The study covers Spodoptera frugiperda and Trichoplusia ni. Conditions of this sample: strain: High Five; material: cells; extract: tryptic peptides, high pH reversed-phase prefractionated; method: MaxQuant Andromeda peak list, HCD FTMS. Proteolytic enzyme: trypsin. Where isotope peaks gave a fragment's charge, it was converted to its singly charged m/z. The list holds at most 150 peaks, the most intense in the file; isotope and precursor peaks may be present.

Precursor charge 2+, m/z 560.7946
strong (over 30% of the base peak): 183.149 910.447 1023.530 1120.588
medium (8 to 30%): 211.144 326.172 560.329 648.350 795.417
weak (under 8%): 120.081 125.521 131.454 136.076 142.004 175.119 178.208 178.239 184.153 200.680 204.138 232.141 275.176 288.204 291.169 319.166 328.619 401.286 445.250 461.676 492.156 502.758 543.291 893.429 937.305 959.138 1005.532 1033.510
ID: PLDFSC(+57.02)ILR, confident
Mods: carbamidomethylation on C6
Formula: C50H81N13O14S
Calculated mass: 1119.5747 Da
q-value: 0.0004
Interpreted peaks:
120.081	Imm-F
175.119	y1
183.149	a2
184.153	a2 isotope
211.144	b2
288.204	y2
326.172	b3
401.286	y3
648.350	y5
795.417	y6
910.447	y7
1023.530	y8
1120.588	prec